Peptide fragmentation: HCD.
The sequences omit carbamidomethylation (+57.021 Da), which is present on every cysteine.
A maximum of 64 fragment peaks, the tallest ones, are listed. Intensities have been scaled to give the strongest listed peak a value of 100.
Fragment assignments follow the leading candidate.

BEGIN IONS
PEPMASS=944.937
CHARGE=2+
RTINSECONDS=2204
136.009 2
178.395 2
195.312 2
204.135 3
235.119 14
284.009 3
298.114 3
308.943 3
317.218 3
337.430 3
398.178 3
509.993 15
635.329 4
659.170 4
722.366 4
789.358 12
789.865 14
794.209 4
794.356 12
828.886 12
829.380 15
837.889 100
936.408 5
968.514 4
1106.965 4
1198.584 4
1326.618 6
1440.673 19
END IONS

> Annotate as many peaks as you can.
{"y2": 204.135, "int PH": 235.119, "y3": 317.218, "y7": 635.329, "y8": 722.366, "y16++": 789.358, "y16++ iso1": 789.865, "y17-H2O++": 828.886, "y17-NH3++": 829.380, "y17++": 837.889, "prec-NH3++": 936.408, "y10": 968.514, "y14": 1326.618, "y15": 1440.673}

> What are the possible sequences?
VDPHNGADDVFSSSGSLGK
Match probability: 0.99